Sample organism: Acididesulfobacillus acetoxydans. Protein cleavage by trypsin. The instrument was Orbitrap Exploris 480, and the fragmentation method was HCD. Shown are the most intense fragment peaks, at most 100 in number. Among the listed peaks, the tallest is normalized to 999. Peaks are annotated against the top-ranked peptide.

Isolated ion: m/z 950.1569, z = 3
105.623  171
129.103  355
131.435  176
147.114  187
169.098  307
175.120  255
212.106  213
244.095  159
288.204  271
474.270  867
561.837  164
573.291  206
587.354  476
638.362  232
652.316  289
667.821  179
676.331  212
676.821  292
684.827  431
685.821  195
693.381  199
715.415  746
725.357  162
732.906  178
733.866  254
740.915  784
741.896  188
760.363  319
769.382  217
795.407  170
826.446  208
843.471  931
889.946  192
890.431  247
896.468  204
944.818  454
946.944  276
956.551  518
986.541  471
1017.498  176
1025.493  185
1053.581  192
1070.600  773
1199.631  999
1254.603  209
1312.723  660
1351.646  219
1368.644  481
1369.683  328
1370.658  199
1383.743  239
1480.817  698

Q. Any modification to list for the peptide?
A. No modification to report.

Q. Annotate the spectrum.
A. 175.120 is y1; 288.204 is y2; 474.270 is y4; 587.354 is y5; 715.415 is y6; 843.471 is y7; 956.551 is y8; 1070.600 is y9; 1199.631 is y10; 1312.723 is y11; 1383.743 is y12; 1480.817 is y13; 740.915 is y13 2+; 638.362 is b6; 1025.493 is b9; 1254.603 is b11; 1368.644 is b12; 684.827 is b12 2+; 889.946 is b16 2+; 946.944 is b17 2+; 826.446 is y7-NH3; 1053.581 is y9-NH3; 760.363 is b14-NH3 2+; 169.098 is int. PA; 212.106 is int. NP; 244.095 is int. NE

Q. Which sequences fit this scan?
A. PKNLANEEETQNPALENLQQLGELR
Est. probability: 98%

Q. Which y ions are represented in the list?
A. y1, y2, y4, y5, y6, y7, y8, y9, y10, y11, y12 and y13.

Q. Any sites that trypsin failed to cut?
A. 1 (after K2).

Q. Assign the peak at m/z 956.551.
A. For m/z 956.551, the assignment is y8: the last 8 residues (LQQLGELR), charge 1+.

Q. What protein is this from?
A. Translocation-enhancing protein TepA (DEACI_0384, A0A8S0W9D6), residues 2 to 26.